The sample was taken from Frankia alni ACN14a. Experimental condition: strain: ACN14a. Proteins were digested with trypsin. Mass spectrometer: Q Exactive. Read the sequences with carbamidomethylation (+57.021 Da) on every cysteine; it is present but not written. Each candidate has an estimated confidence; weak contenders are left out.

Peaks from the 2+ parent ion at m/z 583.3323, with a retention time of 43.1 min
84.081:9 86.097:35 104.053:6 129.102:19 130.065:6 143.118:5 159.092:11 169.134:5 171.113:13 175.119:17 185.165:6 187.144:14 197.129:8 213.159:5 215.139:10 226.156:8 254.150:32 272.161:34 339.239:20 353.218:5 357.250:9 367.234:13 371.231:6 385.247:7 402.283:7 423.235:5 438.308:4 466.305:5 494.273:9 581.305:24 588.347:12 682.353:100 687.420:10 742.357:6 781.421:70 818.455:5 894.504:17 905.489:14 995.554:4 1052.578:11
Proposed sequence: LGTLVTSATFR, firm
Modifications: none; Molecular formula: C52H88N14O16; Protein's organism: Frankia alni; Observed mass: 1164.650 Da
Peak identities:
- 175.119: y1
- 423.235: y3
- 494.273: y4
- 581.305: y5
- 682.353: y6
- 781.421: y7
- 894.504: y8
- 995.554: y9
- 1052.578: y10
- 171.113: b2
- 272.161: b3
- 385.247: b4
- 254.150: b3-H2O
- 367.234: b4-H2O
- 466.305: b5-H2O
- 143.118: a2
- 357.250: a4
- 185.165: internal-LV-CO
- 187.144: internal-TL-CO
- 197.129: internal-TL-H2O
- 213.159: internal-LV
- 215.139: internal-TL
- 371.231: internal-GTLV
- 86.097: immonium L/I